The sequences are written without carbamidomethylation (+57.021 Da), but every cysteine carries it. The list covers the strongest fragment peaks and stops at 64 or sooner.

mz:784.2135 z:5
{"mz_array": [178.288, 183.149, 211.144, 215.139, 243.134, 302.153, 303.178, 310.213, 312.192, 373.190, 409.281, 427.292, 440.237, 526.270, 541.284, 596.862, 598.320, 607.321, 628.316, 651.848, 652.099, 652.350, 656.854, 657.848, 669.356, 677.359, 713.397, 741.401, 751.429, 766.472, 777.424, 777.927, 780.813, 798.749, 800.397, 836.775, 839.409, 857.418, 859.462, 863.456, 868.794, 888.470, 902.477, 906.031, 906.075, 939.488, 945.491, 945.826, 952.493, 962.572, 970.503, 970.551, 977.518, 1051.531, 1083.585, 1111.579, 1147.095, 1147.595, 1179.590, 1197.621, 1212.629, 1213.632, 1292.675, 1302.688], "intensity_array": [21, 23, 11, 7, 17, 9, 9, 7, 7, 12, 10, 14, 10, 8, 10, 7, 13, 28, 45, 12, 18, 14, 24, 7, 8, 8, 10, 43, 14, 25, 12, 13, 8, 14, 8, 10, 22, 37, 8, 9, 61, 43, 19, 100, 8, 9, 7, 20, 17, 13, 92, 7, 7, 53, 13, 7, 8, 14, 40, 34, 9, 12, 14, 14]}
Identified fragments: 303.178 [y3]; 440.237 [y4]; 541.284 [y5]; 628.316 [y6]; 741.401 [y7]; 888.470 [y8]; 1051.531 [y9]; 526.270 [y9²⁺]; 1179.590 [y10]; 1292.675 [y11]; 1111.579 [y19²⁺]; 1147.095 [y20²⁺]; 1197.621 [y21²⁺]; 798.749 [y21³⁺]; 1302.688 [y23²⁺]; 868.794 [y23³⁺]; 902.477 [y24³⁺]; 945.491 [y25³⁺]; 302.153 [b3]; 373.190 [b4]; 857.418 [b9]; 970.503 [b10]; 1083.585 [b11]; 1212.629 [b12]; 839.409 [b9-H2O]; 952.493 [b10-H2O]; 780.813 [parent-NH3⁵⁺]; 183.149 [PI-CO internal]; 211.144 [PI internal]; 215.139 [IT internal]; 243.134 [IE internal]; 312.192 [TPI internal]; 945.826 [y25³⁺+i]; 1147.595 [y20²⁺+i]; 1213.632 [b12+i]
Hits:
  GLMAKPDGSIIETPITANFREGLNVLQYFISTHGAR (99%)
Elemental formula: C175H278N48O52S
Theoretical neutral mass: 3916.0305 Da
Error: +0.1 ppm
Matched intensity: 63%
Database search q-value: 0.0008
Order taken from the database: G1-M3, K5-S9, P14-I15, N18-V25, G34-R36

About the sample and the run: The sample originates from Escherichia coli. The sample: run type: fraction series; strain: K12; material: affinity pull-down eluate from cell lysate; genotype: SPA-tagged nusG; treatment: anti-FLAG pull-down, bait NusG; extract: sulfo-SDA crosslinked tryptic peptides, peptide size exclusion fraction; fraction: SEC fraction 05. Proteolysis was carried out with trypsin. Instrument = Orbitrap Fusion Lumos.